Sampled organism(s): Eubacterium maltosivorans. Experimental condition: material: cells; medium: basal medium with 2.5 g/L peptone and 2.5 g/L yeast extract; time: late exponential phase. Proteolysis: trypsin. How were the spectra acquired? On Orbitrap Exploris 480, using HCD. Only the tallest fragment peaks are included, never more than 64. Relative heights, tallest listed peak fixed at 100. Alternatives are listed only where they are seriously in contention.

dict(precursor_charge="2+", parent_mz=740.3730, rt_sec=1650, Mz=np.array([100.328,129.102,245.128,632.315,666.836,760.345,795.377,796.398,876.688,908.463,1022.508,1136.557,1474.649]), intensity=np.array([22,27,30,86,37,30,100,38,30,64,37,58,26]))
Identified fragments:
y6+ 632.315
y7+ +Y 795.377
y8+ +L 908.463
y9+ +N 1022.508
y10+ +N 1136.557
y12++ +PV 666.836
b2+ +FP 245.128
Putative peptide: FPVNNLYPMASAR (confidence 99%)
Molecular formula: C67H102N18O18S | Calculated mass: 1478.7340 Da | Matched intensity: 70% | Bonds covered: 7 of 12 | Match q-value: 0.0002 | Protein match: Aspartate-semialdehyde dehydrogenase (asd, A0A4P9CCV5) | Position in protein: 28-40 | Organism: Eubacterium maltosivorans | Precursor neutral mass: 1478.731 Da